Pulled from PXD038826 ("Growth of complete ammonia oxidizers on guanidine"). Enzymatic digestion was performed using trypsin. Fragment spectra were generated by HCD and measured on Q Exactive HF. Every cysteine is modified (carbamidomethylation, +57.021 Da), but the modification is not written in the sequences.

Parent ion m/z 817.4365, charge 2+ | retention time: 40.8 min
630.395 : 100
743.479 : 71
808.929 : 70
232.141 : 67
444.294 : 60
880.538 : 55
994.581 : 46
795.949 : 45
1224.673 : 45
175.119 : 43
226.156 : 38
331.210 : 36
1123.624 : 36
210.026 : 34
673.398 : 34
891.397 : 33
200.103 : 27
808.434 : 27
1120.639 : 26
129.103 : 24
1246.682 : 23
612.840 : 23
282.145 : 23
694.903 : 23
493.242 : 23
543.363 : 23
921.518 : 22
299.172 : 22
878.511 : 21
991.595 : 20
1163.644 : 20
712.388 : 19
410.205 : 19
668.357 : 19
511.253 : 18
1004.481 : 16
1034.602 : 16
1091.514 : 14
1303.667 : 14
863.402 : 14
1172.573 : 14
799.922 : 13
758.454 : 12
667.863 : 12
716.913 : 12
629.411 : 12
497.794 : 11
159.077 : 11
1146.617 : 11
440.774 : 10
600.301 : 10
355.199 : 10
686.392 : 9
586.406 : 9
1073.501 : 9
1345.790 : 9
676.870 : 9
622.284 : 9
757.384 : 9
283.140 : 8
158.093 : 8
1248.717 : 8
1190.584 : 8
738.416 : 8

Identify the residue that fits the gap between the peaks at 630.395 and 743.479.
The difference is 113.084, which corresponds to leucine or isoleucine (L/I), residue mass 113.084.

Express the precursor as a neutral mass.
Result 1632.858 Da; calc: (m/z − 1.00728) × 2.

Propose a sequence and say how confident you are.
[Gln->pyro-Glu]-QVAQTENHLSVLVGR [99%]

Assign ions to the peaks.
158.093 y_1-NH3, 175.119 y_1, 200.103 internal AQ, 232.141 y_2, 282.145 b_3, 299.172 internal VAQ, 331.210 y_3, 410.205 b_4, 440.774 y_8++, 444.294 y_4, 493.242 b_5-H2O, 497.794 y_9++, 511.253 b_5, 543.363 y_5, 612.840 y_11++, 622.284 b_6-H2O, 630.395 y_6, 667.863 y_12-H2O++, 668.357 y_12-NH3++, 676.870 y_12++, 712.388 y_13++, 743.479 y_7, 808.434 parent-H2O++, 808.929 parent-NH3++, 863.402 a_8, 880.538 y_8, 891.397 b_8, 994.581 y_9, 1004.481 b_9, 1073.501 b_10-H2O, 1091.514 b_10, 1123.624 y_10, 1172.573 b_11-H2O, 1190.584 b_11, 1224.673 y_11, 1303.667 b_12

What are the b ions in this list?
b3, b4, b5, b8, b9, b10, b11 and b12.